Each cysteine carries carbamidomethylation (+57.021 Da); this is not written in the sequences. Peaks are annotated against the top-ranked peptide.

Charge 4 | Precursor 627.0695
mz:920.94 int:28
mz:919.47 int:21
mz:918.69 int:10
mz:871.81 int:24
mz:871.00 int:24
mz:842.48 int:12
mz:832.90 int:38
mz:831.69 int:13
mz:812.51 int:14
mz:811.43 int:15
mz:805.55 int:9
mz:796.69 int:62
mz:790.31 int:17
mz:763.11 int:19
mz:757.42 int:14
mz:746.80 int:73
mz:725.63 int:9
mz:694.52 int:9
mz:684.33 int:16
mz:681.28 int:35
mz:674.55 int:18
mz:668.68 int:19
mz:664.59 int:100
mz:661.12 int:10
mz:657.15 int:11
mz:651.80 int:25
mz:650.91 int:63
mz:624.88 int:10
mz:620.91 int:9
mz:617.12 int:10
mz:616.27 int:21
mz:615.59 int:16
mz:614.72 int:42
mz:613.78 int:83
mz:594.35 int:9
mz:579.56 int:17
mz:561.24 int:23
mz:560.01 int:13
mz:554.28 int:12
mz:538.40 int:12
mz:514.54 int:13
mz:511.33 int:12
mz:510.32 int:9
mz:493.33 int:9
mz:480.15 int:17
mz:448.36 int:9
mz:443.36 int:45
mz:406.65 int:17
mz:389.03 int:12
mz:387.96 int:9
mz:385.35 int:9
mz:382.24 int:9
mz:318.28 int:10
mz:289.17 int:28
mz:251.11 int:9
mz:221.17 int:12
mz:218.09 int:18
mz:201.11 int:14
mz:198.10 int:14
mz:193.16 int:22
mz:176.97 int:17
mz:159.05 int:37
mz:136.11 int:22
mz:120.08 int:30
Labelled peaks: 561.24 (y5), 811.43 (y7), 757.42 (y14^2), 871.81 (y16^2), 221.17 (b2), 538.40 (b5), 120.08 (imm F), 136.11 (imm Y)
First choice: GYGFIQPDNGGKDVFVHISAVER
Posterior probability: 90%
Alternatives: none
Modified residues: none | Mass error: +1.6 ppm | Explained intensity: 11% | Bond coverage: 6 of 22 | Measured neutral mass: 2504.249 Da

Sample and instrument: This one is from Methylorubrum extorquens PA1. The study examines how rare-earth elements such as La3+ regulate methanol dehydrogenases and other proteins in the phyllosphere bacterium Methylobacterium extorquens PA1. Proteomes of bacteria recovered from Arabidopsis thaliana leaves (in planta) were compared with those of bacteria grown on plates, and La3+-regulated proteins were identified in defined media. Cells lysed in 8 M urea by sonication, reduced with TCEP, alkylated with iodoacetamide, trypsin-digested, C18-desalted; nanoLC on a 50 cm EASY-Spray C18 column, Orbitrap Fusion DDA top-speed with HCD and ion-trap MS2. Conditions of this sample: strain: PA1; material: bacterial cells. The proteins had been digested by trypsin. Spectra were acquired by HCD fragmentation; the instrument was Orbitrap Fusion. Fragment tolerance: 0.5 m/z.